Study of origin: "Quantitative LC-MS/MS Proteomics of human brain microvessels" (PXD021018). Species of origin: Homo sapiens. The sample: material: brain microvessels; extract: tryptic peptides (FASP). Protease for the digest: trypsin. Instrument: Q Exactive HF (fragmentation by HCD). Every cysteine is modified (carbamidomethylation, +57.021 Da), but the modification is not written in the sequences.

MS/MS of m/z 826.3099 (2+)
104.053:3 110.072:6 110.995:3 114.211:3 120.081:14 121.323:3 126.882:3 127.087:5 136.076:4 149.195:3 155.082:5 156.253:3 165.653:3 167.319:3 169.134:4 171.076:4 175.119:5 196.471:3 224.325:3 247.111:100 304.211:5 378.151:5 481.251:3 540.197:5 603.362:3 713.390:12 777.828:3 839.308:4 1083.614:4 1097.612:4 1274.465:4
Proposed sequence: AGHCNPSDCFGAMPM - 85%
Calculated mass: 1650.6047 Da | Error: +0.3 ppm | Matched intensity: 62% | Protein match: Collagen alpha-1(XVI) chain (COL16A1, Q07092) | Protein positions: 1575-1589 | Peptide ends: one end was not made by the enzyme | Order not fixed by the main ion series: A1-N5, P6-D8, C9-A12, P14-M15
Explained peaks:
- 104.053: immonium M
- 110.072: immonium H
- 120.081: immonium F
- 247.111: y2
- 378.151: y3
- 540.197: b5
- 839.308: b8
- 1274.465: b12